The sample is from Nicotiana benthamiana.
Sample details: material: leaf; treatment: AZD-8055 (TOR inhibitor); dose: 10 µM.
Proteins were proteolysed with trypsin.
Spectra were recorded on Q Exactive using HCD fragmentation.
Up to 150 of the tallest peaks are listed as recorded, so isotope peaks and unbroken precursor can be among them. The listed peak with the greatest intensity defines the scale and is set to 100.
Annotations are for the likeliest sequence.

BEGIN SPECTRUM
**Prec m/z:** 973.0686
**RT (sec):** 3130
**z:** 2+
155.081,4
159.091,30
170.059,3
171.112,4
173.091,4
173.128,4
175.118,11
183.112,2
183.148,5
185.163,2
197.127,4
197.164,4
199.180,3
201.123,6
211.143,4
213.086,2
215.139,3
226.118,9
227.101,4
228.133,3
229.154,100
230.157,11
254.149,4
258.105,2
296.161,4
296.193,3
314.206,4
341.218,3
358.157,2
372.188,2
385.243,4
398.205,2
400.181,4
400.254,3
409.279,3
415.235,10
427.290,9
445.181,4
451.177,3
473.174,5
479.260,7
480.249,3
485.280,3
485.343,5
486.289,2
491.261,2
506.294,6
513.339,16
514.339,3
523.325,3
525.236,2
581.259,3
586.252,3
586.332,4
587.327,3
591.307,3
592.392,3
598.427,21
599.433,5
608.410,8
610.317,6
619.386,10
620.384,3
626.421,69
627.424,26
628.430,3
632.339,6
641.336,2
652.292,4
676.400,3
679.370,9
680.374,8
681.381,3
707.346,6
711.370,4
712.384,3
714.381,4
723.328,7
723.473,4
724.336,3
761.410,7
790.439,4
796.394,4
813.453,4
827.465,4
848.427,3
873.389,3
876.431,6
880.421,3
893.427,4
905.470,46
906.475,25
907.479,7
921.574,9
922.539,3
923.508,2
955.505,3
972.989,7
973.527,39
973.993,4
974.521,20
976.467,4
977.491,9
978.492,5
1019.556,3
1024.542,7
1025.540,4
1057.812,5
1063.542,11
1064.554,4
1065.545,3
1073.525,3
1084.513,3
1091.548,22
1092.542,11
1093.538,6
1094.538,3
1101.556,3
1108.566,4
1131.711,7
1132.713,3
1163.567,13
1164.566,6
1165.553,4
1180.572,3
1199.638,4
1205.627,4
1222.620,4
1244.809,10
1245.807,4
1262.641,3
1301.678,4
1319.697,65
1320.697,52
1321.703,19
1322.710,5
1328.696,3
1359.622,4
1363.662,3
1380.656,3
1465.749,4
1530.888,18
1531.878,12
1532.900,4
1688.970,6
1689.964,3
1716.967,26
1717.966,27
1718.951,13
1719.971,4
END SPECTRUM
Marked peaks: 159.091 [imm. W], 171.112 [internal-LG], 173.128 [internal-SL-CO], 183.112 [b2-NH3+], 201.123 [internal-SL], 211.143 [y2-H2O+], 228.133 [internal-LGG], 229.154 [y2+], 230.157 [y2+ M+1], 296.161 [internal-PPT], 314.206 [internal-SLL], 341.218 [internal-ILGG], 385.243 [internal-ASLL], 400.254 [b4+], 415.235 [y3+], 427.290 [internal-SLLL], 485.343 [a5+], 506.294 [internal-PPTPI], 513.339 [b5+], 514.339 [b5+ M+1], 598.427 [a6+], 599.433 [a6+ M+1], 608.410 [b6-H2O+], 626.421 [b6+], 627.424 [b6+ M+1], 628.430 [b6+ M+2], 723.473 [b7+], 796.394 [y8-H2O+], 921.574 [b9+], 1024.542 [y10+], 1025.540 [y10+ M+1], 1131.711 [b11+], 1132.713 [b11+ M+1], 1301.678 [y13-H2O+], 1319.697 [y13+], 1320.697 [y13+ M+1], 1321.703 [y13+ M+2], 1322.710 [y13+ M+3], 1530.888 [b16+], 1531.878 [b16+ M+1], 1688.970 [a17+], 1689.964 [a17+ M+1], 1716.967 [b17+], 1717.966 [b17+ M+1]
Possible peptides:
1. KASLLLPPTPILGGGDWPL (fairly confident)
Modified residues: none | Formula: C93H149N21O24 | Mass error: +7.3 ppm | Explained intensity: 52% | Bonds covered: 8 of 18 | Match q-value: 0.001 | Residues whose order the peaks leave open: K1-L4, P8-T9, P10-I11, L12-D16, P18-L19